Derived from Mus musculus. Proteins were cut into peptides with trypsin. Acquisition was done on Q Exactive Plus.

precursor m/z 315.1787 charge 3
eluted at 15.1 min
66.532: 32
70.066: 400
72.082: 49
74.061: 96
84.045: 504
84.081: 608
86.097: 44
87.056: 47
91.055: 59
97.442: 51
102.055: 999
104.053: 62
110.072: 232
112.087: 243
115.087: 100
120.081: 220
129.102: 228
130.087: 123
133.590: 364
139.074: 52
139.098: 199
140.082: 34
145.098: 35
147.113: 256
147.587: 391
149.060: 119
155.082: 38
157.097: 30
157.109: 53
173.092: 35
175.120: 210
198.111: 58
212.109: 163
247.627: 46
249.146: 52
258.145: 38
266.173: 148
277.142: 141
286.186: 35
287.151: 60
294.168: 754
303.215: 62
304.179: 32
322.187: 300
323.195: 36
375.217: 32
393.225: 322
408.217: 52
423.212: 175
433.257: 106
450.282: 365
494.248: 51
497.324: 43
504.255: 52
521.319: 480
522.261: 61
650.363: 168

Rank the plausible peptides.
RHEAFRK
ID confidence: 99%

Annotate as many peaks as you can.
ion	m/z
imm E	102.055
b_2	294.168
imm K-NH3	84.081
imm E-H2O	84.045
y_4	521.319
b_2(2+)	147.587
y_3	450.282
y_1	147.113
imm R-NH3	112.087
imm H	110.072
y_1-H2O	129.102
imm F	120.081
b_3	423.212
y_5	650.363
b_3(2+)	212.109
a_2	266.173
b_2-NH3	277.142
y_1-NH3	130.087
y_3-NH3	433.257
y_1(2+)	74.061
y_2	303.215
int(EAFR)	504.255
b_2-NH3(2+)	139.074
b_4	494.248
b_4(2+)	247.627
y_2-NH3	286.186
int(FR)	304.179
int(AFR)	375.217

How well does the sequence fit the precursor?
theoretical_mz=315.1789; error=-0.5 ppm.

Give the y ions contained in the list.
y1, y2, y3, y4 and y5.